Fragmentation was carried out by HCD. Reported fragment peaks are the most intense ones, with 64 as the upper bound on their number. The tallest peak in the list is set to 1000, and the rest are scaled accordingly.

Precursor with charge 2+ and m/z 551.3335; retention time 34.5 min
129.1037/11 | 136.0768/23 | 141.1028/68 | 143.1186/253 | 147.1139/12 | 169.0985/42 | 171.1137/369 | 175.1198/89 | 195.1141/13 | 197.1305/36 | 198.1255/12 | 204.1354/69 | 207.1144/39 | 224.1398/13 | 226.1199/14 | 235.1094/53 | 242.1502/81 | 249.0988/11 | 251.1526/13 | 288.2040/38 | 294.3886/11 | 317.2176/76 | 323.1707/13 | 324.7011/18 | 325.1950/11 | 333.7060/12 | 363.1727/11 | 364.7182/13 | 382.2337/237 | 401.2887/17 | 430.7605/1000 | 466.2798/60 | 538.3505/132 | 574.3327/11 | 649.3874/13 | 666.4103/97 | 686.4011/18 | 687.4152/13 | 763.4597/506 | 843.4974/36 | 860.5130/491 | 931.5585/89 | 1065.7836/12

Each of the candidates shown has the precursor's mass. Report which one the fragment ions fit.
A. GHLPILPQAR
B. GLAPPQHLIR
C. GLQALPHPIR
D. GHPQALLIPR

(B)
How many b and y ions does each candidate match? 1 for A, 14 for B, 5 for C and 1 for D.

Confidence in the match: 0.99
Peak labels: y7++ 430.7605, y6 763.4597, y7 860.5130, b2 171.1137, a2 143.1186, y6++ 382.2337, y4 538.3505, y5 666.4103, y1 175.1198, y8 931.5585, b3 242.1502, AP-CO internal 141.1028, y8++ 466.2798, AP internal 169.0985, y2 288.2040, PPQHLI internal 686.4011, y3 401.2887, PQ internal 226.1199, HL internal 251.1526, PP internal 195.1141, y5-NH3 649.3874, PPQ internal 323.1707, b3-H2O 224.1398, PQ-CO internal 198.1255, y5++ 333.7060, y5-NH3++ 325.1950